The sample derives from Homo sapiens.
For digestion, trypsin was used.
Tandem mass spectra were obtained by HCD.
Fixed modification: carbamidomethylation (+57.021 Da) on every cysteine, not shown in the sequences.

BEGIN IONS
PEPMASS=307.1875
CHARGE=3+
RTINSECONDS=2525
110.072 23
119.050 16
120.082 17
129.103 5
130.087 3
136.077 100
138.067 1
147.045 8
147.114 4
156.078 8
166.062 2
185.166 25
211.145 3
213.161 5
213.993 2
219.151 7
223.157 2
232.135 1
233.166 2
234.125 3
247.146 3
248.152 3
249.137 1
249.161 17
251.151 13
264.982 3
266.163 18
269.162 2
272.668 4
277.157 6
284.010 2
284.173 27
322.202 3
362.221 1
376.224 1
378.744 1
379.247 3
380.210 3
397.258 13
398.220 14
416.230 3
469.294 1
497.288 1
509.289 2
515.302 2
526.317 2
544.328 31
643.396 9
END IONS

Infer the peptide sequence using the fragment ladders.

The precursor m/z of 307.1875 at charge 3+ translates to a neutral mass of 918.541 Da.

y-ion series, C-terminus onward, starting at 19.018 (water plus a proton):
y1 147.114: +128.096 = K
y2 284.173: +137.059 = H
y3 397.258: +113.085 = L/I
y4 544.328: +147.070 = F
y5 643.396: +99.068 = V
Last y ion to MH+: 276.15 = perhaps L/I + Y (order unknown)

From the N-terminus, the b series, with one proton (1.007) as its origin:
b2 277.157: +276.150 = perhaps L/I + Y (order unknown)
b3 376.224: +99.067 = V

Combined: <276.150>VFLHK. These steps give only the mass of each gap. L is written for L/I.

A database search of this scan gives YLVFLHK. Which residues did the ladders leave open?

YL accounts for the 276.150 gap (calc. 276.147).
Whole peptide: calculated 918.533 Da, measured 918.541.

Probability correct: 99%
Assignments:
mz,ion
147.114,y1
284.173,y2
397.258,y3
544.328,y4
272.668,y4²⁺
643.396,y5
322.202,y5²⁺
378.744,y6²⁺
277.157,b2
376.224,b3
129.103,y1-H2O
130.087,y1-NH3
266.163,y2-H2O
379.247,y3-H2O
526.317,y4-H2O
249.161,a2
185.166,LV-CO internal
213.161,LV internal
219.151,VF-CO internal
223.157,LH-CO internal
247.146,VF internal
251.151,LH internal
398.220,FLH internal
497.288,VFLH internal
110.072,imm(H)
120.082,imm(F)
136.077,imm(Y)